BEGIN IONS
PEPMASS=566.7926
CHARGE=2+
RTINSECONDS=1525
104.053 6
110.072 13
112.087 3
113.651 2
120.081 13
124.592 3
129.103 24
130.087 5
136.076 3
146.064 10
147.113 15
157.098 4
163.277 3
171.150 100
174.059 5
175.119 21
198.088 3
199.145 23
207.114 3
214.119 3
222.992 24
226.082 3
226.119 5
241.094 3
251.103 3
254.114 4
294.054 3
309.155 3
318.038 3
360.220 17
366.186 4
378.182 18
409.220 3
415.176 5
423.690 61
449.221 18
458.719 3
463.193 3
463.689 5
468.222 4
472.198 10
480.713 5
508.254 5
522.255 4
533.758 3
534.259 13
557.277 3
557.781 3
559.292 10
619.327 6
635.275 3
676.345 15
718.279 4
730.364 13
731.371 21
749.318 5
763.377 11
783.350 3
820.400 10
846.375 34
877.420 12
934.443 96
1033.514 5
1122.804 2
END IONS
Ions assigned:
147.113,y1 +K
378.182,y3 +C[Carbamidomethyl]A
449.221,y4 +A
619.327,y6 +GL
676.345,y7 +G
763.377,y8 +S
820.400,y9 +G
877.420,y10 +G
934.443,y11 +G
1033.514,y12 +V
199.145,b2 +VV
129.103,y1-H2O
130.087,y1-NH3
458.719,y11-H2O 2+
508.254,y12-H2O 2+
171.150,a2
157.098,VG internal
214.119,VGG internal
Peptide: VVGGGSGGLAC[Carbamidomethyl]AK, high
Mods: carbamidomethylation on C11; Monoisotopic mass: 1131.5706 Da; Explained intensity: 50%; Bond coverage: 10 of 12; Source protein: Thioredoxin reductase 2, mitochondrial (TXNRD2, Q9NNW7); Location: 44-56; Organism: Homo sapiens

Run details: The biological source of the sample is Homo sapiens. Conditions of this sample: material: bladder tissue; method: LC-MS/MS, Q Exactive HF. Acquired with HCD fragmentation.